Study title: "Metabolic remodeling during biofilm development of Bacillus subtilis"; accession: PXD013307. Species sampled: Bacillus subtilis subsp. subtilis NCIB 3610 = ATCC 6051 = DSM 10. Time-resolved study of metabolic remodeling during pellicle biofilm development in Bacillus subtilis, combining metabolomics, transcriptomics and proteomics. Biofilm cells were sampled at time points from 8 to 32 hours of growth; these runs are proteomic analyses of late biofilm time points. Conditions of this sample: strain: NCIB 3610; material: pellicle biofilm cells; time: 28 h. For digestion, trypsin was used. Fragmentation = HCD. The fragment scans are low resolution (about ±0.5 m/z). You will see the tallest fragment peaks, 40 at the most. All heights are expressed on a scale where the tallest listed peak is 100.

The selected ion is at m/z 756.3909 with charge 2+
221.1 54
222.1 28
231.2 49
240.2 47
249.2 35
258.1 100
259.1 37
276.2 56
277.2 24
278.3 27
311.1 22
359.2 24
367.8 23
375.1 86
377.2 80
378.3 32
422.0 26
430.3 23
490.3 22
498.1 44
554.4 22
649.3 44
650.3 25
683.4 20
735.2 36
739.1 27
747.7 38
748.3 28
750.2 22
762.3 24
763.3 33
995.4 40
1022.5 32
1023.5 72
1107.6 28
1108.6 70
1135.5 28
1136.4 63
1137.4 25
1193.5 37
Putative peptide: FTEDRLPYLTEK
Estimated confidence: near certain
Chemical formula: C69H106N16O22
Mass error: +0.3 ppm
Share of listed intensity explained: 38%
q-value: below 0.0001
From protein: HTH-type transcriptional regulator KipR (kipR, P42968)
Neutral mass: 1510.767 Da
Residues whose order the peaks leave open: F1-T2, E3-R5, E11-K12
Interpreted peaks: 377.2 (y3) | 276.2 (y2) | 221.1 (a2) | 231.2 (b2-H2O) | 649.3 (b5) | 747.7 (parent-H2O++) | 249.2 (b2) | 1022.5 (b8) | 748.3 (parent-NH3++) | 1135.5 (b9) | 1107.6 (a9) | 359.2 (y3-H2O) | 762.3 (b6) | 430.3 (b7++) | 750.2 (y6) | 490.3 (y4)